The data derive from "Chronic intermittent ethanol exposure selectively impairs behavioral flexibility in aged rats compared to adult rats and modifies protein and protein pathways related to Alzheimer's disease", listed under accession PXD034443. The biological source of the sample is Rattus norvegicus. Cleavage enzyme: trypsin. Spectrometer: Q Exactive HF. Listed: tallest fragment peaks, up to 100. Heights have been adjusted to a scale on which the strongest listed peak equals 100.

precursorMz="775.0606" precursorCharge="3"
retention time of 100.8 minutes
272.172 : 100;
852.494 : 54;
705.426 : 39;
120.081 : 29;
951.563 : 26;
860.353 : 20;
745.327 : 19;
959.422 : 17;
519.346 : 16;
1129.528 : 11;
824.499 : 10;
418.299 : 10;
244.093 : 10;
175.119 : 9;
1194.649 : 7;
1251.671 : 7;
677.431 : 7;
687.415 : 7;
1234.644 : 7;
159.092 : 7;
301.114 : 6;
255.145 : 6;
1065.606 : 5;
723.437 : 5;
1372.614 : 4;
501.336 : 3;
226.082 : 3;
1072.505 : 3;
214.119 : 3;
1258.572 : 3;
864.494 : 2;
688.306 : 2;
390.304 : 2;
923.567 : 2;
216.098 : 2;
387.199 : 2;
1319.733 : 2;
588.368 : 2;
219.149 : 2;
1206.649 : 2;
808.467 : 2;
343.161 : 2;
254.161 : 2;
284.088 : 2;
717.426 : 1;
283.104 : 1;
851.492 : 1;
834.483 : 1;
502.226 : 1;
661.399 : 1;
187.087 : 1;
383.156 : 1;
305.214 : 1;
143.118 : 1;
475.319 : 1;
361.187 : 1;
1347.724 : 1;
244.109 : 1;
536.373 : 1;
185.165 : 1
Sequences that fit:
#1 [TMTpro]-LTWFVNEGLVDGWDDPR (prob. 99%)
Chemical formula: C101[13C]7H156N24[15N]2O31; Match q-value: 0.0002; Stretches of unproven order: none
Assignments: 120.081 F immonium, 159.092 W immonium, 175.119 y1, 214.119 internal-VN, 216.098 internal-NE-CO, 226.082 internal-NE-H2O, 244.093 internal-NE, 244.109 internal-GW, 254.161 y2-H2O, 255.145 y2-NH3, 272.172 y2, 283.104 internal-NEG-H2O, 301.114 internal-NEG, 305.214 intact tag, 343.161 internal-VNE, 361.187 internal-FVN, 387.199 y3, 390.304 a1, 418.299 b1, 501.336 b2-H2O, 502.226 y4, 519.346 b2, 677.431 a3, 687.415 b3-H2O, 688.306 y5, 705.426 b3, 745.327 y6, 824.499 a4, 834.483 b4-H2O, 852.494 b4, 860.353 y7, 923.567 a5, 951.563 b5, 959.422 y8, 1065.606 b6, 1072.505 y9, 1129.528 y10, 1194.649 b7, 1234.644 b8-NH3, 1251.671 b8, 1258.572 y11, 1347.724 b9-NH3, 1372.614 y12